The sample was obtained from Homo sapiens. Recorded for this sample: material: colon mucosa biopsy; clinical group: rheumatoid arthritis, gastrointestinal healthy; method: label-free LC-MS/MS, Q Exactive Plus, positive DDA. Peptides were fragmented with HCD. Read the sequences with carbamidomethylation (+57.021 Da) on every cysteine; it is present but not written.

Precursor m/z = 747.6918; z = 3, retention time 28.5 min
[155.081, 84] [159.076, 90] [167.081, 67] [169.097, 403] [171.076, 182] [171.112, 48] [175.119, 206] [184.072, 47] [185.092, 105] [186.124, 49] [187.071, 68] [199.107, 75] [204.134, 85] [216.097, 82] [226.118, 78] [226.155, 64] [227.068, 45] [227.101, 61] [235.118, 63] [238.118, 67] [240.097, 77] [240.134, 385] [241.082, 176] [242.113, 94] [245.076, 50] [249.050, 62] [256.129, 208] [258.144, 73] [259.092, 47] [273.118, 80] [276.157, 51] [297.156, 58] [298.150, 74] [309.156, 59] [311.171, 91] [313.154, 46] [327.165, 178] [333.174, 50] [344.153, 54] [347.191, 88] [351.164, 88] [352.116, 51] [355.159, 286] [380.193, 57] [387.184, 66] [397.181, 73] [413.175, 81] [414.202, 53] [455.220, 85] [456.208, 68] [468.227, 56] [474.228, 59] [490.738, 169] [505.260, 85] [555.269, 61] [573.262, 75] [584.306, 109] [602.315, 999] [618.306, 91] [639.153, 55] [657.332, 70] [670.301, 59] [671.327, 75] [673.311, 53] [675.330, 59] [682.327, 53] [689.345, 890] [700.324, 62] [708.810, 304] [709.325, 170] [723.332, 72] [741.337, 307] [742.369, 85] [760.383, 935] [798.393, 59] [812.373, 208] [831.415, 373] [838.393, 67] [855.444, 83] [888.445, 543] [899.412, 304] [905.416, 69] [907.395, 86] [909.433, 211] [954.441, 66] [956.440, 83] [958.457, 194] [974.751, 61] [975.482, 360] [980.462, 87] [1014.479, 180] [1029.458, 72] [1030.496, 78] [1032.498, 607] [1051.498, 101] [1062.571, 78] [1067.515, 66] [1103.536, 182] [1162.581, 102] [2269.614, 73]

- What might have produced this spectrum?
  {"SAPAADKEEPAAAGSGAASPSAAEK": "99%"}

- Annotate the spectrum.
  - y2, 276.157
- y3, 347.191
- y5, 505.260
- y6, 602.315
- y7, 689.345
- y8, 760.383
- y9, 831.415
- y10, 888.445
- y11, 975.482
- y12, 1032.498
- y13, 1103.536
- b2, 159.076
- b3, 256.129
- b4, 327.165
- b9, 899.412
- b11, 1067.515
- b17(2+), 741.337
- y2-H2O, 258.144
- y6-H2O, 584.306
- y7-H2O, 671.327
- y8-H2O, 742.369
- y11-NH3, 958.457
- y12-H2O, 1014.479
- b3-H2O, 238.118
- b4-H2O, 309.156
- b5-H2O, 380.193
- SP-H2O internal, 167.081
- AP internal, 169.097
- SP internal, 185.092
- AD internal, 187.071
- EP-CO internal, 199.107
- AGS internal, 216.097
- EP internal, 227.101
- APA internal, 240.134
- EE-H2O internal, 241.082
- EE internal, 259.092
- AGSG internal, 273.118
- APAA internal, 311.171
- PAAD internal, 355.159
- PSAAE internal, 456.208

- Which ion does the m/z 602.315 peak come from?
  At m/z 602.315 the ion is y6, which denotes the last 6 residues (PSAAEK), charge 1+.

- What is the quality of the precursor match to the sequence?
  Error in ppm: -0.9 (calculated m/z 747.6925).

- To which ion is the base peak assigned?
  m/z 602.315 is due to y6, that is, the last 6 residues (PSAAEK), charge 1+.